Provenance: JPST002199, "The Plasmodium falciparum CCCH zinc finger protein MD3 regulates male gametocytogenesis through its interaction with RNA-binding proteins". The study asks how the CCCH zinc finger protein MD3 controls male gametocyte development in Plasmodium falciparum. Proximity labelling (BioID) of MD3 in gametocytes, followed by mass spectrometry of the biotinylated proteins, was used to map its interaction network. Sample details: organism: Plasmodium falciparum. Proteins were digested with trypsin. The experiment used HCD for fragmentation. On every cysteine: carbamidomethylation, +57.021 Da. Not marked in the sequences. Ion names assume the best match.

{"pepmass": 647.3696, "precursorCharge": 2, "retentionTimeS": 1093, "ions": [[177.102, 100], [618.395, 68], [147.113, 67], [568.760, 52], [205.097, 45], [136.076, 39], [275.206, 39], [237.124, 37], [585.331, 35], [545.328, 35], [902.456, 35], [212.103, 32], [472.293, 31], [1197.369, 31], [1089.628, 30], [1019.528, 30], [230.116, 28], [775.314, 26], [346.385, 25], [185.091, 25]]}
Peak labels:
147.113	y1
177.102	a2
205.097	b2
275.206	y2
472.293	int. KPVF
545.328	y10++
618.395	y5
1019.528	b10
1089.628	y10
Suggested sequence: GFGGQTKPVFKK
Confidence: strong
Other contenders: nothing close
Modified residues: none | Chemical formula: C61H96N16O15 | Share of listed intensity explained: 55% | Backbone bonds with an ion: 4 of 11 | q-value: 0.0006 | Neutral mass: 1292.725 Da | Residues the ladder does not order: G1-F2, G3-K7, P8-F10